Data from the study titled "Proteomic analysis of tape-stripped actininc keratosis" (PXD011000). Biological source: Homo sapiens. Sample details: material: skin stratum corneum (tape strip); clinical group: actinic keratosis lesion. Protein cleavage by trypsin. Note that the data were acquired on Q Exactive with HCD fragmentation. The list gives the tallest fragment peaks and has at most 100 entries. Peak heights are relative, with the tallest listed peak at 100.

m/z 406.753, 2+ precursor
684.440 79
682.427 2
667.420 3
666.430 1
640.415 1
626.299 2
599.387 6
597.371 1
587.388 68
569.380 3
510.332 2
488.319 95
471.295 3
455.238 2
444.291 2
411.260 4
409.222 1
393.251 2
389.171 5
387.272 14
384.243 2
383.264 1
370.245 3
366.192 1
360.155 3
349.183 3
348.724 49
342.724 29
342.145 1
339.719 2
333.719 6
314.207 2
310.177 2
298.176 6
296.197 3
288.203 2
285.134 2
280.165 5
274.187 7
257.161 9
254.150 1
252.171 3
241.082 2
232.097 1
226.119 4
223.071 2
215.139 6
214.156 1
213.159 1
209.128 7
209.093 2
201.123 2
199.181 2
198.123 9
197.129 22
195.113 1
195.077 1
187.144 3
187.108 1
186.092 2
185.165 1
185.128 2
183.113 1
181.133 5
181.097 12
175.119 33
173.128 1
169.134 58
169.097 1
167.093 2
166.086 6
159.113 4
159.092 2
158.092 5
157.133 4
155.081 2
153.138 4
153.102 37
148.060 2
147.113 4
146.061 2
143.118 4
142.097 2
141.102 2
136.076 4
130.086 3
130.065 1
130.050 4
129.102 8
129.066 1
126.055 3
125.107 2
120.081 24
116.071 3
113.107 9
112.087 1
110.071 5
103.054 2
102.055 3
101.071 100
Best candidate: (+57.02)-APVTLVR [highly likely]
Mods: carbamidomethylation on the N-terminus; Bond coverage: 6 of 6; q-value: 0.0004; Order not shown by the fragments: none
Fragment annotation: 101.071 [a1] | 488.319 [y4] | 684.440 [y6] | 587.388 [y5] | 169.134 [internal PV-CO] | 175.119 [y1] | 342.724 [y6 2+] | 197.129 [internal PV] | 387.272 [y3] | 198.123 [a2] | 257.161 [y2-NH3] | 274.187 [y2] | 298.176 [internal PVT] | 333.719 [y6-H2O 2+] | 215.139 [internal TL] | 280.165 [internal PVT-H2O] | 158.092 [y1-NH3] | 411.260 [internal PVTL] | 226.119 [b2] | 667.420 [y6-NH3] | 370.245 [y3-NH3] | 569.380 [y5-H2O] | 296.197 [internal VTL-H2O] | 187.144 [internal TL-CO] | 471.295 [y4-NH3] | 314.207 [internal VTL] | 201.123 [internal VT] | 510.332 [internal PVTLV] | 666.430 [y6-H2O] | 185.165 [internal LV-CO] | 173.128 [internal VT-CO] | 213.159 [internal LV] | 112.087 [immonium R-NH3] | 183.113 [internal VT-H2O] | 129.066 [b1]